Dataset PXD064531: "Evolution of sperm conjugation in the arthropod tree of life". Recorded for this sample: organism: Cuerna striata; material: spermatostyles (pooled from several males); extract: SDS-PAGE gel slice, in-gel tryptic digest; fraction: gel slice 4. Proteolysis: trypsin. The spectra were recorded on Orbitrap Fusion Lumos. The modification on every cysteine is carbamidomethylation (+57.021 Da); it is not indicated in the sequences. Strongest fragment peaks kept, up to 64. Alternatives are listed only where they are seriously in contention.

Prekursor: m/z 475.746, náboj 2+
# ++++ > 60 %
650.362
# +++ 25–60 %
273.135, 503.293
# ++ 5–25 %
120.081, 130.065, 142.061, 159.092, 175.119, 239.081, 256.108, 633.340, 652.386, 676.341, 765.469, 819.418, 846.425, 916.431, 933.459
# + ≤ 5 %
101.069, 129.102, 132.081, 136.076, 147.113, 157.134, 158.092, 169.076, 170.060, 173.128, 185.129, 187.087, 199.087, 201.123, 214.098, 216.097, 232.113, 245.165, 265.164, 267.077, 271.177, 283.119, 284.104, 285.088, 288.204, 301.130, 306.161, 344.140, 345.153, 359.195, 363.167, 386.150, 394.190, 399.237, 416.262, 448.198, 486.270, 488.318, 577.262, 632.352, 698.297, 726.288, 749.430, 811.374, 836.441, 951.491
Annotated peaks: 175.119 y1 +R | 288.204 y2 +L | 416.262 y3 +Q | 503.293 y4 +S | 650.362 y5 +F | 836.441 y6 +W | 301.130 b2 +NW | 448.198 b3 +F | 158.092 y1-NH3 | 271.177 y2-NH3 | 399.237 y3-NH3 | 486.270 y4-NH3 | 632.352 y5-H2O | 633.340 y5-NH3 | 819.418 y6-NH3 | 283.119 b2-H2O | 284.104 b2-NH3 | 273.135 a2 | 216.097 internal SQ | 363.167 internal FSQ | 120.081 immonium F | 159.092 immonium W
Matches: {"NWFSQLR": "99%"}
Molecular formula: C44H63N13O11
Share of listed intensity explained: 64%
Bond coverage: 6 of 6
Neutral mass: 949.477 Da
Order taken from the database: none